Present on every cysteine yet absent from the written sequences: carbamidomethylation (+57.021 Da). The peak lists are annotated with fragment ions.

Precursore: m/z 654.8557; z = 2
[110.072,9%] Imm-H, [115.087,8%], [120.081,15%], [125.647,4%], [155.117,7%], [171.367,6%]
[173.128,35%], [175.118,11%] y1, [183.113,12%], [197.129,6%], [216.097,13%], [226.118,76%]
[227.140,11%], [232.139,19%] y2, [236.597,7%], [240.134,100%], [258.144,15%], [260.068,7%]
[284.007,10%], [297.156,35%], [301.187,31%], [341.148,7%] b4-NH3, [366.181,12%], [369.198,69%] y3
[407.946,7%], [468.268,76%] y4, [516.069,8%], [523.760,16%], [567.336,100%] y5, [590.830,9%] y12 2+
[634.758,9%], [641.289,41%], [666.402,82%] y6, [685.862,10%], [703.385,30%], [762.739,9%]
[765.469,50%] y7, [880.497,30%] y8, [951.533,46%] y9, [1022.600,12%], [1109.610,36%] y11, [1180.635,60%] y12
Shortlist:
1. QASAADVVVVHGR, 99%
Chemical formula: C55H93N19O18 | From protein: 3-ketoacyl-CoA thiolase, peroxisomal (ACAA1, P09110) | Position in protein: 32-44 | Species: Homo sapiens

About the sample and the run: Organism(s): Homo sapiens. Spectra were acquired by HCD fragmentation.